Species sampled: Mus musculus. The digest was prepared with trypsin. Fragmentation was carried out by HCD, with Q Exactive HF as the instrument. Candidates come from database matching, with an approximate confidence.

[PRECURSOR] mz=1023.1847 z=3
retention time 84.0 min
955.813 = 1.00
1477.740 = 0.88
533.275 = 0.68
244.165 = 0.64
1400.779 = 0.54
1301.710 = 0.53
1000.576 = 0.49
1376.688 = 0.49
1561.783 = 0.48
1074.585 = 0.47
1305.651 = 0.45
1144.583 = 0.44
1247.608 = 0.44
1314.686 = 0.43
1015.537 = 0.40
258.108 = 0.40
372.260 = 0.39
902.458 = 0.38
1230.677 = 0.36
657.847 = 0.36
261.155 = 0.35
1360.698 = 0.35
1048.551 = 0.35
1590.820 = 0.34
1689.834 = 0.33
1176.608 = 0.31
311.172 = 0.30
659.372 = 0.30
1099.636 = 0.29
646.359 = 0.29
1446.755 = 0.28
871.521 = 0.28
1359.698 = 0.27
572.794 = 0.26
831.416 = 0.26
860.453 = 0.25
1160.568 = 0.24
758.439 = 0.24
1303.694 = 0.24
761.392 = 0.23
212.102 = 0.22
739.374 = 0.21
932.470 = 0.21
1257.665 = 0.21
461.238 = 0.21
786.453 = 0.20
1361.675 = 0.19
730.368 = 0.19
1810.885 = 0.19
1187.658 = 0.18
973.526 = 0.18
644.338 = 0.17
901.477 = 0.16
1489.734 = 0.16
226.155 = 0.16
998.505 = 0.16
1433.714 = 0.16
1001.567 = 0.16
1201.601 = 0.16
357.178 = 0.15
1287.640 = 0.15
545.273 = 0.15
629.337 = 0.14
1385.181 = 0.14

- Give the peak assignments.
  226.155: y2-H2O
244.165: y2
258.108: internal-EQ
357.178: b7-NH3++
372.260: y3
572.794: b11++
629.337: b12++
657.847: b13++
730.368: b7
739.374: b14++
786.453: y6
831.416: b8
901.477: y7
902.458: b9
998.505: b10-NH3
1015.537: b10
1048.551: y8
1144.583: b11
1176.608: y9
1257.665: b12
1287.640: y10-H2O
1305.651: y10
1314.686: b13
1376.688: y11
1477.740: b14
1590.820: b15
1810.885: y15

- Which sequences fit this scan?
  {"NGSTLKETAIELGYLTAEQFDEWVKPK": "strong, 90%"}

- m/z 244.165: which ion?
  m/z 244.165 corresponds to y2, i.e. the last 2 residues (PK), charge 1+.

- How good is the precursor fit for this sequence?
  The computed m/z is 1023.1923; the error is therefore -7.4 ppm.

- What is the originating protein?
  Fumarate hydratase, mitochondrial (Fh, P97807), residues 475 to 501; number of other genes with the same peptide: 1.